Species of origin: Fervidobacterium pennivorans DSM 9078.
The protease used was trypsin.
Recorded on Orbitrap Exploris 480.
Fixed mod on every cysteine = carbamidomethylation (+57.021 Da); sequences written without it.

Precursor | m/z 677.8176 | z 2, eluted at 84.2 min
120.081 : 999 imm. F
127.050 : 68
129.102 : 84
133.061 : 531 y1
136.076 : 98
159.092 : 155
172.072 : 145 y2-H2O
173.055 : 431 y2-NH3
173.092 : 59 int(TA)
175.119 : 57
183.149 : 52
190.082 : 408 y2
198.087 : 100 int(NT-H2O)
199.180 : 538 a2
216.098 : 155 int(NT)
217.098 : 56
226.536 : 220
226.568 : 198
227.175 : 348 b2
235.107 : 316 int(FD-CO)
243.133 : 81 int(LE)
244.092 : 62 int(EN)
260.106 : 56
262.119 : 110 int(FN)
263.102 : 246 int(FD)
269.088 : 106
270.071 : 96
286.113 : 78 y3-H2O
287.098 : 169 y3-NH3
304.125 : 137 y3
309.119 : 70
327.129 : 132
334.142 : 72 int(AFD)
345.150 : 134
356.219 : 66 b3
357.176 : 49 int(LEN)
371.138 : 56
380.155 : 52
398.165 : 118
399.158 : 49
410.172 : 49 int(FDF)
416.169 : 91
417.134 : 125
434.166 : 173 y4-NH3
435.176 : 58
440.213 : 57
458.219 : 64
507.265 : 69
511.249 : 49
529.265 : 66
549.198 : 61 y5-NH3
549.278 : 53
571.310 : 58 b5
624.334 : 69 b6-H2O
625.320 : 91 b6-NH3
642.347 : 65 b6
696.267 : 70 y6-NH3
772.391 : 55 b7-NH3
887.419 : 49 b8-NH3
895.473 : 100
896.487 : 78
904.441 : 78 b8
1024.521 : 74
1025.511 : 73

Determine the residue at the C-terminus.
Asparagine [N].

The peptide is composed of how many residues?
The peptide has 12 residues.

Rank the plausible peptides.
#1 LLENTAFDFNGN, firm

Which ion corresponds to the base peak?
It is imm. F at m/z 120.081: the immonium ion of phenylalanine.

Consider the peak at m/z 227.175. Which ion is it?
m/z 227.175 is identified as b2, representing the first 2 residues (LL), charge 1+.

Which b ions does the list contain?
b2, b3, b5, b6 and b8.

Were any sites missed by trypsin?
No.